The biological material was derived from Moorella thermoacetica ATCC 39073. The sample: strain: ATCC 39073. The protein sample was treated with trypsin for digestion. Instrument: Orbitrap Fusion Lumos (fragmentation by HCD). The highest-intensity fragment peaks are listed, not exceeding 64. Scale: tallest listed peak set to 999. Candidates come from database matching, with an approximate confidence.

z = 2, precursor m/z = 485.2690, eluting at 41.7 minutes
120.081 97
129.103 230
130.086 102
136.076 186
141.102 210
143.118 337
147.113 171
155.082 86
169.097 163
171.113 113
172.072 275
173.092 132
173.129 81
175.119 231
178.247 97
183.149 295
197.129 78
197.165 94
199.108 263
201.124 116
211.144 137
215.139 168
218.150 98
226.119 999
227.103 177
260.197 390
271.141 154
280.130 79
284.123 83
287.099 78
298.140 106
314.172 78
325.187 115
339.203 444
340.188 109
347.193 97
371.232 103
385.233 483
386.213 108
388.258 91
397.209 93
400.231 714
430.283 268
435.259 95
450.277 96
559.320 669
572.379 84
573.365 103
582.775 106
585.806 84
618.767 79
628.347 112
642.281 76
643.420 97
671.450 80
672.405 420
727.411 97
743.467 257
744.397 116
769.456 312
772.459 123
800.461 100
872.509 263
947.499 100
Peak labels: {"559.320": "y5", "385.233": "y7++", "672.405": "y6", "769.456": "y7", "430.283": "y4", "175.119": "y1", "173.092": "a2", "340.188": "int(PLE)", "298.140": "b3", "280.130": "b3-H2O", "314.172": "int(LEA)"}
Peptide: EAPLEAIAR
Probability: 90%
PTMs: none
Chemical formula: C42H72N12O14
Theoretical neutral mass: 968.5291 Da
Mass error: -5.8 ppm
Share of listed intensity explained: 24%
Bonds covered: 5 of 8
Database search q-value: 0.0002
Measured neutral mass: 968.523 Da
Residues the ladder does not order: E1-A2, A6-A8